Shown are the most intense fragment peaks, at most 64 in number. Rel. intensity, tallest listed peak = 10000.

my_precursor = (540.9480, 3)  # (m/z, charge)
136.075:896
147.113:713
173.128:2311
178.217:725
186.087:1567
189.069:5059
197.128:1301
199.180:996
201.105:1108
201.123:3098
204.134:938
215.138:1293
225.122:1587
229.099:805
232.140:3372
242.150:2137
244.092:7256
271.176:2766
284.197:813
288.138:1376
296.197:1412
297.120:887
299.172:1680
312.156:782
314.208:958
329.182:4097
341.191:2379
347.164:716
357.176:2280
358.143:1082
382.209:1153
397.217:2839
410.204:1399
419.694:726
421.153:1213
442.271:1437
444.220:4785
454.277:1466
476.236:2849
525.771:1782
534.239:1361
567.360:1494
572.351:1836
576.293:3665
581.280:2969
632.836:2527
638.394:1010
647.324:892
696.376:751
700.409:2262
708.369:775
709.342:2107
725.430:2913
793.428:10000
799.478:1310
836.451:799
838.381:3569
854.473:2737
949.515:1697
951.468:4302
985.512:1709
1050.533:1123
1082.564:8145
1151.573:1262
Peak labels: {"232.140": "y2 +GR", "347.164": "y3 +D", "444.220": "y4 +P", "581.280": "y5 +H", "709.342": "y6 +Q", "838.381": "y7 +E", "419.694": "y7 2+", "951.468": "y8 +L", "476.236": "y8 2+", "1050.533": "y9 +V", "525.771": "y9 2+", "1151.573": "y10 +T", "576.293": "y10 2+", "632.836": "y11 2+ +I", "244.092": "b3 +AGD", "357.176": "b4 +I", "329.182": "a4", "296.197": "internal ITV-H2O", "314.208": "internal ITV"}
Suggested sequence: AGDIITVLEQHPDGR
Estimated probability: 0.99
Observed mass: 1619.822 Da
Another precursor seems to contribute: MGVPYC[Carbamidomethyl]IIK, 2+, precursor 540.78. Ions: y1 147.113, b2 189.069, b3 288.138, y5 696.376, y6 793.428, y8 949.515

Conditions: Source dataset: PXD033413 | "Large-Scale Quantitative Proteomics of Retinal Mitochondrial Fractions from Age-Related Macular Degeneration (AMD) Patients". Source species: Homo sapiens. Experimental condition: material: retinal pigment epithelium, organelle-enriched fraction; clinical group: early AMD (Minnesota Grading System stage 2). The proteins had been digested by trypsin. The measurements were made on Orbitrap Fusion Lumos.